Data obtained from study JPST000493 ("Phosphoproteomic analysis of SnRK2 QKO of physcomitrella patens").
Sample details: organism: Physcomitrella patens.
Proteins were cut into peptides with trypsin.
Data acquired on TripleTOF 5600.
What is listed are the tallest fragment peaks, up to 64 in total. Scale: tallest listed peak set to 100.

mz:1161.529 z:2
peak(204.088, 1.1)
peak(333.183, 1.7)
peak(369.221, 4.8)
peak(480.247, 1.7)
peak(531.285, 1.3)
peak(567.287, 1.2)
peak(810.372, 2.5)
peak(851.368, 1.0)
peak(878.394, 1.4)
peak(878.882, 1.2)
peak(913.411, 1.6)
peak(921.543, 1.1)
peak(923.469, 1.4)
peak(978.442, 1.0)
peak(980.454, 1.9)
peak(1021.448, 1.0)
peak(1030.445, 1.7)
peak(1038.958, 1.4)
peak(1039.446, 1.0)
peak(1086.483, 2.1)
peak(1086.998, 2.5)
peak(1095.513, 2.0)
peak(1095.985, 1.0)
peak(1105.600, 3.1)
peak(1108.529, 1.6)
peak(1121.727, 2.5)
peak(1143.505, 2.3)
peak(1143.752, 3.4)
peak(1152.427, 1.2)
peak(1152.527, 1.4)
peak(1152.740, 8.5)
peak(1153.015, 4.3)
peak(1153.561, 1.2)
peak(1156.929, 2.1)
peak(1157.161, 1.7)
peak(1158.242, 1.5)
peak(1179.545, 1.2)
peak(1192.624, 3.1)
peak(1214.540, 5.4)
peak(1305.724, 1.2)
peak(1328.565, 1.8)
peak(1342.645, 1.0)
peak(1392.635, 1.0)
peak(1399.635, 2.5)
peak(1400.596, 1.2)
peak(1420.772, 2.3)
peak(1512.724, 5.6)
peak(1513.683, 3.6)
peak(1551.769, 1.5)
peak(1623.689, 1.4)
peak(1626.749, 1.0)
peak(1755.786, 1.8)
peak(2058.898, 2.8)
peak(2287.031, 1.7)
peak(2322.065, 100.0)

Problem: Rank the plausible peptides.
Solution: VEEINHEEYANALNESFSIN [0.99]

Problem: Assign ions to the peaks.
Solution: y3+ 333.18 | y4+ 480.25 | y5+ 567.29 | y7+ 810.37 | b15++ 878.39 | b16-NH3++ 913.41 | y8+ 923.47 | b8+ 980.45 | b18-NH3++ 1030.45 | b18++ 1038.96 | b19-H2O++ 1086.48 | b19-NH3++ 1087.00 | b19++ 1095.51 | y10+ 1108.53 | b9+ 1143.51 | p-H2O++ 1152.53 | p-NH3++ 1153.02 | y11+ 1179.55 | b10+ 1214.54 | b11+ 1328.57 | y12+ 1342.65 | b12+ 1399.64 | b13+ 1512.72 | b14+ 1626.75 | b15+ 1755.79 | b18-H2O+ 2058.90 | p+ 2322.07

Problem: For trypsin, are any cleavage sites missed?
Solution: No site was missed.

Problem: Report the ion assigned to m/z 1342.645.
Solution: That peak, m/z 1342.645, is y12+: the last 12 residues (YANALNESFSIN), charge 1+.

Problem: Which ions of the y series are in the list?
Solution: y3, y4, y5, y7, y8, y10, y11 and y12.